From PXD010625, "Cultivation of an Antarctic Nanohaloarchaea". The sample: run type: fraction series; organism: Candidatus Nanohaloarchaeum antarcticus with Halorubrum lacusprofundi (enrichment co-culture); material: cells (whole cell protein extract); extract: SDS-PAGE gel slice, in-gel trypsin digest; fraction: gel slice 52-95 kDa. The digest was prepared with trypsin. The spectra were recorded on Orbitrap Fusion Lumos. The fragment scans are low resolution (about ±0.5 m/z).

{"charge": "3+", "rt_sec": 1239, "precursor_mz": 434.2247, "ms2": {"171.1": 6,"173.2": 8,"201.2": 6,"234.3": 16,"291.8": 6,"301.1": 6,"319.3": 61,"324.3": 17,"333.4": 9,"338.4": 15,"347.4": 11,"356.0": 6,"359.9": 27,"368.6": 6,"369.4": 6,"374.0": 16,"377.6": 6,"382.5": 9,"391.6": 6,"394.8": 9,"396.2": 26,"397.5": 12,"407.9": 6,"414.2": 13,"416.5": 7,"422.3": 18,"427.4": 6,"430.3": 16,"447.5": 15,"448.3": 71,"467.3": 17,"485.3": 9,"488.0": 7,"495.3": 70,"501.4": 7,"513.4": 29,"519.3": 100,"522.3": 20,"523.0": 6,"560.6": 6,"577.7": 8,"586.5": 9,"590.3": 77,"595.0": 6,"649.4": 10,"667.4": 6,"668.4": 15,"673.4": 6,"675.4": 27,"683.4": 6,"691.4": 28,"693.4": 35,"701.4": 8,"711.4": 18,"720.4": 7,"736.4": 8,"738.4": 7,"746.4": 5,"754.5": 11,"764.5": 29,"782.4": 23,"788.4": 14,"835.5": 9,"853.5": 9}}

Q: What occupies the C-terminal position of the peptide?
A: Residue: arginine (R).

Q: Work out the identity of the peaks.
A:
319.3: y3 +GSR
448.3: y4 +E
519.3: y5 +A
590.3: y6 +A
691.4: y7 +T
788.4: y8 +P
394.8: y8^2+
522.3: y10^2+ +RV
586.5: y11^2+ +Q
414.2: b3 +EQR
711.4: b6 +VPT
782.4: b7 +A
853.5: b8 +A
427.4: b8^2+
301.1: y3-18
430.3: y4-18
673.4: y7-18
396.2: b3-18
495.3: b4-18
693.4: b6-18
347.4: b6-18^2+
764.5: b7-18
835.5: b8-18
485.3: a4
513.4: b4 or y10-18^2+

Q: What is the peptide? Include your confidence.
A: EQRVPTAAEGSR (0.99)

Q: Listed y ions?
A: y3, y4, y5, y6, y7, y8, y10 and y11.